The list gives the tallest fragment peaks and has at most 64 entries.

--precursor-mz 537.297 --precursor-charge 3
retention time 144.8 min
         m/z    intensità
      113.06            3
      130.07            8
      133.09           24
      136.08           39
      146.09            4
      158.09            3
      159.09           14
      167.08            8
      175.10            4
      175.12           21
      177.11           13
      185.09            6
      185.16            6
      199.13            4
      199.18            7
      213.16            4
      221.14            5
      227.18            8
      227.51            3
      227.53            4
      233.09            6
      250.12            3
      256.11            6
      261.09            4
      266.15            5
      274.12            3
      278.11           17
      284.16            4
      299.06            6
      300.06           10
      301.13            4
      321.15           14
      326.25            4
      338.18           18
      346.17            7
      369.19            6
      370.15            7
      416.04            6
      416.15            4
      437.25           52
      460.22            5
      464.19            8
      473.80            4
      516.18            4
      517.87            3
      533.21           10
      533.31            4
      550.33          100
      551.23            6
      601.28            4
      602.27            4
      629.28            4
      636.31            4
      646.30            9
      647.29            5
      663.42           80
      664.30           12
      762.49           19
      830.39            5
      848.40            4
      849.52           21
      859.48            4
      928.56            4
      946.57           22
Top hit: YNWSLPSVLLVYR
Confidence: 0.99
Molecular formula: C78H116N18O19
Bonds covered: 11 of 12
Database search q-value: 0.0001
From protein: Mitochondrial 2-oxodicarboxylate carrier 1 (ODC1, Q03028)
Protein positions: 253-265
Taxon: Saccharomyces cerevisiae
Precursor neutral mass: 1608.869 Da
Order not shown by the fragments: Y1-N2
Interpreted peaks: 550.33 y4+ | 663.42 y5+ | 437.25 y3+ | 136.08 Y immonium | 946.57 y8+ | 849.52 y7+ | 175.12 y1+ | 762.49 y6+ | 338.18 y2+ | 278.11 b2+ | 321.15 y2-NH3+ | 159.09 W immonium | 664.30 b5+ | 533.21 b4-H2O+ | 646.30 b5-H2O+ | 464.19 b3+ | 167.08 int(PS-H2O) | 227.18 int(LL) | 199.18 int(LL-CO) | 185.09 int(PS) | 256.11 int(WS-H2O) | 551.23 b4+ | 185.16 int(VL-CO) | 266.15 int(PSV-H2O) | 647.29 b5-NH3+ | 830.39 b7-H2O+ | 928.56 y8-H2O+ | 533.31 y4-NH3+ | 213.16 int(VL) | 284.16 int(PSV) | 636.31 a5+ | 261.09 b2-NH3+ | 848.40 b7+ | 326.25 int(VLL) | 301.13 int(NW) | 473.80 y8++ | 158.09 y1-NH3+ | 250.12 a2+ | 274.12 int(WS)

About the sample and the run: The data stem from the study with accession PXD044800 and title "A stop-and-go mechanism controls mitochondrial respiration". Taxon: Saccharomyces cerevisiae. Sample conditions: material: mitochondria. Proteins were subjected to digestion with trypsin. The instrument used was Orbitrap Exploris 480.